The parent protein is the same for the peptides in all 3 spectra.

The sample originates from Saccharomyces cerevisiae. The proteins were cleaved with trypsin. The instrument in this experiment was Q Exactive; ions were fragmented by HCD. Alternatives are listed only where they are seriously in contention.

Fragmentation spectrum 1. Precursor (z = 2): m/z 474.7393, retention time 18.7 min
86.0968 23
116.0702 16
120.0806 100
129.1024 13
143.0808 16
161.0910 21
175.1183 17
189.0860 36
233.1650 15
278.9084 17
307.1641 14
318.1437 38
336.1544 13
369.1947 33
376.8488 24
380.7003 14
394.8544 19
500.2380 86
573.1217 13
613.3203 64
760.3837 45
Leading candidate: STFLMHGR, probability 99%
Matched peaks: 175.1183: y1, 369.1947: y3, 500.2380: y4, 613.3203: y5, 307.1641: y5++, 760.3837: y6, 380.7003: y6++, 189.0860: b2, 336.1544: b3, 318.1437: b3-H2O, 161.0910: a2, 86.0968: imm(L/I), 120.0806: imm(F)

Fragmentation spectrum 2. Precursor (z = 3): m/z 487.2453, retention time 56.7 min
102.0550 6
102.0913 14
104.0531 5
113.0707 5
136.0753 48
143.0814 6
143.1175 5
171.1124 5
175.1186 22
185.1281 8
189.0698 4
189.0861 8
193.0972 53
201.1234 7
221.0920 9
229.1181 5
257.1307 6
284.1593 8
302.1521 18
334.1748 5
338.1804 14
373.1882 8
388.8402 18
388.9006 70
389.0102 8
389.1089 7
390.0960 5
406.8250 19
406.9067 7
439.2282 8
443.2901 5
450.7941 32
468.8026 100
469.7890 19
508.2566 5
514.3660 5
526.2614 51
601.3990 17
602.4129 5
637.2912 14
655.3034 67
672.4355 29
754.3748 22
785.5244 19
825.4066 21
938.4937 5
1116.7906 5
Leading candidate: GYIGMLAVESTYR, probability 99%
Matched peaks: 175.1186: y1, 338.1804: y2, 439.2282: y3, 526.2614: y4, 655.3034: y5, 754.3748: y6, 825.4066: y7, 938.4937: y8, 221.0920: b2, 334.1748: b3, 508.2566: y4-H2O, 637.2912: y5-H2O, 373.1882: b4-H2O, 193.0972: a2, 143.1175: internal-IG-CO, 171.1124: internal-IG, 185.1281: internal-LA, 189.0698: internal-GM, 189.0861: internal-ST, 201.1234: internal-VE-CO, 229.1181: internal-VE, 302.1521: internal-IGM, 102.0550: imm(E), 104.0531: imm(M), 136.0753: imm(Y)

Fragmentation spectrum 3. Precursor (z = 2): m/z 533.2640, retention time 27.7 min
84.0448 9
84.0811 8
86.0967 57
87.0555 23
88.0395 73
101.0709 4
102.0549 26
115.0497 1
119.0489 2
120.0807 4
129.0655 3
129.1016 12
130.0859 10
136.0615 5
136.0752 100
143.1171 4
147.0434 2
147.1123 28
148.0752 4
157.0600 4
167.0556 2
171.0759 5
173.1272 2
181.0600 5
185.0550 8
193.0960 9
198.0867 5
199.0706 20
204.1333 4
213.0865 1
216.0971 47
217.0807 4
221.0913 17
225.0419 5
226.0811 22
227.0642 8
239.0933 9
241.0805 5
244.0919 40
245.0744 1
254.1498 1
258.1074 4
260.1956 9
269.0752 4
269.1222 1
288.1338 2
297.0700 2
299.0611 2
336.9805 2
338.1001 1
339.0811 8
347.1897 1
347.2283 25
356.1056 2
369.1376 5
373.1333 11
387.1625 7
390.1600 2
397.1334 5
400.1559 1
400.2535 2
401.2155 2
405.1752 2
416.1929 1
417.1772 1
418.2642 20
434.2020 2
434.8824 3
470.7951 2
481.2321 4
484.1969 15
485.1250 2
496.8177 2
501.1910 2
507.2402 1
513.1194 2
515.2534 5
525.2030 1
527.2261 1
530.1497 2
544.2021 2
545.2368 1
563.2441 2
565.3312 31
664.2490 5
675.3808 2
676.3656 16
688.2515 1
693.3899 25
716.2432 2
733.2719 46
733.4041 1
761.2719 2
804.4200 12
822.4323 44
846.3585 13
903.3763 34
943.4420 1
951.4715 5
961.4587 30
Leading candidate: NEEQFASIK, probability 99%
Matched peaks: 147.1123: y1, 260.1956: y2, 347.2283: y3, 418.2642: y4, 565.3312: y5, 693.3899: y6, 822.4323: y7, 951.4715: y8, 244.0919: b2, 373.1333: b3, 501.1910: b4, 129.1016: y1-H2O, 130.0859: y1-NH3, 400.2535: y4-H2O, 675.3808: y6-H2O, 676.3656: y6-NH3, 804.4200: y7-H2O, 226.0811: b2-H2O, 227.0642: b2-NH3, 356.1056: b3-NH3, 87.0555: a1, 216.0971: a2, 258.1074: internal-EQ, 387.1625: internal-EQF-H2O, 405.1752: internal-EQF, 434.2020: internal-QFAS, 84.0448: imm(E-H2O), 84.0811: imm(K-NH3), 86.0967: imm(L/I), 101.0709: imm(Q), 102.0549: imm(E), 120.0807: imm(F)

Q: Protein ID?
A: N-alpha-acetyltransferase 30 (MAK3, Q03503).

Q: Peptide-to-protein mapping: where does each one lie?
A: NEEQFASIK (12-20), GYIGMLAVESTYR (79-91), STFLMHGR (166-173).

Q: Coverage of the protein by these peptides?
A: Covered: 30 of 176 residues = 17%.